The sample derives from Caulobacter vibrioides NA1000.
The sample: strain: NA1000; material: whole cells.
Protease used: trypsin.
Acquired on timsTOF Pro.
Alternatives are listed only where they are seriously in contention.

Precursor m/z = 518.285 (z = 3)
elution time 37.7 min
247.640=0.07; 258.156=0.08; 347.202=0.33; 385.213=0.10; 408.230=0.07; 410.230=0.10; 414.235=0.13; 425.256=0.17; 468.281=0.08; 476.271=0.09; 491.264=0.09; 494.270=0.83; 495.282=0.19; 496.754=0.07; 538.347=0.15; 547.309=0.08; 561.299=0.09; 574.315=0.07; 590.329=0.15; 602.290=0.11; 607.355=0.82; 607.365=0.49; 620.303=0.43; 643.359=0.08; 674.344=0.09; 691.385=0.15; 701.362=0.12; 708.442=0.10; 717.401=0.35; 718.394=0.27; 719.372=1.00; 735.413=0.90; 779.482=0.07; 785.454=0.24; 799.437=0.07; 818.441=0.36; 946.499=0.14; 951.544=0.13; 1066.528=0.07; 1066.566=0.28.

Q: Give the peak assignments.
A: 347.20: y3; 494.27: y4; 247.64: y4^2; 607.36: y5; 735.41: y6; 491.26: b5; 620.30: b6; 719.37: b7; 818.44: b8; 946.50: b9; 258.16: y2-18; 590.33: y5-17; 717.40: y6-18; 718.39: y6-17; 602.29: b6-18; 701.36: b7-18; 414.24: internal KGEV

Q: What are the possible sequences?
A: SAFKGEVVQLFATR
Confidence: 99%

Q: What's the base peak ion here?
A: m/z 719.372, ion b7, the first 7 residues (SAFKGEV), charge 1+.

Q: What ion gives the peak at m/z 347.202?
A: m/z: 347.202 | Ion: y3 | Description: the last 3 residues (ATR), charge 1+

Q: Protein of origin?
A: TonB-dependent receptor (CCNA_01830, A0A0H3CAE7), residues 861 to 874.

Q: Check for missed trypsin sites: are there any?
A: Missed sites: 1, after K4.